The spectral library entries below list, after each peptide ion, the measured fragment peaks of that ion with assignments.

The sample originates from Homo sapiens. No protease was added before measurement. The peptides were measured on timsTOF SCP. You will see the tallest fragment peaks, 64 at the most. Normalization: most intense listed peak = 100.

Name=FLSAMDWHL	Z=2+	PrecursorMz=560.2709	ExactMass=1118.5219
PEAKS
233.168/5.6(a2) 261.160/5.7(b2) 269.167/2.6(y2)
284.189/2.7 298.143/2.6 348.194/3.7(b3)
374.228/2.5 387.145/2.6 408.198/8.1
416.734/2.7 427.260/4.3 435.200/2.5
447.697/5.5 449.164/4.0 480.086/2.5
494.290/5.7 538.306/3.9 563.332/5.2
570.267/6.3(y4) 574.150/2.5 581.249/2.5
591.226/2.6 637.249/5.0 644.185/2.6
661.510/2.6 677.307/3.0 694.288/5.5
701.312/9.4(y5) 728.271/2.8 749.467/4.3
752.315/12.2 772.341/12.0(y6) 773.464/3.0
774.358/4.5 823.348/14.0 826.449/3.3
841.369/4.9(y7-H2O) 851.390/4.5(b7) 856.465/2.6
859.379/86.7(y7) 860.558/5.9 873.481/3.9
874.389/4.7 887.561/3.1 891.406/3.2
894.390/20.3 909.480/6.9 920.434/5.2
937.465/3.1 943.481/5.5 951.504/3.0
972.467/21.0(y8) 987.552/2.6 988.502/2.8
1000.504/6.7 1043.525/6.6 1074.492/5.6
1077.555/12.1 1101.518/14.5 1103.540/30.2
1118.464/7.5 1118.594/72.6 1120.568/100.0
1266.754/3.6
Match confidence: 99%

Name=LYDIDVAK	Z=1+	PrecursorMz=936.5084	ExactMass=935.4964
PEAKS
218.152/6.1(y2) 249.159/10.6(a2) 277.158/3.5(b2)
279.099/2.5(int. YD) 287.146/2.4 317.219/12.1(y3)
328.189/8.0(int. IDV) 344.147/20.8(int. DID) 356.187/2.4
364.185/4.0(a3) 374.172/2.4 392.184/90.4(b3)
396.270/2.4 399.223/8.9(int. IDVA) 414.235/2.6(y4-H2O)
415.195/7.2 428.251/6.2 432.247/32.3(y4)
441.273/3.9 443.218/18.1(int. DIDV) 446.229/6.7
463.218/3.7 477.274/3.4(a4) 489.197/4.5
491.251/8.7 505.265/7.8(b4) 507.208/43.9(int. YDID)
514.249/13.7 519.328/2.3 535.208/6.2
545.327/30.5(y5) 556.304/13.9 561.254/3.5
574.289/9.5 578.275/13.6 585.318/2.3
597.323/2.7 602.272/4.8(b5-H2O) 604.280/3.3
606.276/37.2 617.274/3.5 620.295/100.0(b5)
627.304/2.5 643.341/4.2(y6-NH3) 646.310/6.0
649.318/5.4 660.360/22.9(y6) 674.355/2.8
677.316/19.0 691.361/29.6(a6) 701.352/5.0(b6-H2O)
719.361/23.6(b6) 746.382/3.5 749.284/2.8
760.103/2.7 762.409/4.0(a7) 779.354/2.6
790.408/6.3(b7) 805.412/2.4(y7-H2O) 823.431/7.9(y7)
827.376/3.3 874.238/2.9 918.513/8.8(precursor-H2O)
927.607/2.6
Match confidence: 99%

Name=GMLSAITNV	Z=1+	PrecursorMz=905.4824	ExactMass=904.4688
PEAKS
232.133/6.8(y2) 272.165/15.3(int. LSA) 316.161/7.5
329.132/8.4 329.181/8.6(int. ITN) 333.179/11.1(y3)
358.187/7.5 371.175/24.0(b4-H2O) 373.191/14.3
384.228/14.8 389.197/9.6(b4) 396.186/6.9
403.205/15.2(int. MLSA) 410.268/7.7 414.218/21.7
415.122/14.9 415.206/7.4 423.257/8.6
428.191/7.2 432.233/10.5(a5) 439.241/14.1
442.215/100.0(b5-H2O) 446.272/9.2(y4) 455.265/7.8
457.252/12.6 460.226/54.4(b5) 474.267/8.6
486.289/20.5 488.221/8.7 497.308/7.6
499.249/14.8 504.189/7.7 516.217/16.0
527.295/13.7 529.287/8.6 534.288/11.8
543.264/11.3 545.311/42.2(a6) 555.300/28.0(b6-H2O)
561.270/26.1 573.307/62.1(b6) 588.337/11.1
600.291/7.5 604.328/13.4(y6) 623.374/19.4
624.386/6.8 628.345/7.2 629.313/13.8
638.370/9.4 646.353/19.5 656.341/8.2(b7-H2O)
657.350/18.8 663.352/17.3 666.417/7.4
674.354/38.9(b7) 675.367/14.2(b7 13C) 701.419/8.0
717.422/8.6(y7) 757.367/20.2 770.392/9.9(b8-H2O)
773.456/8.1 775.369/9.4 789.386/11.6
888.463/16.5(precursor-NH3)
Match confidence: 98%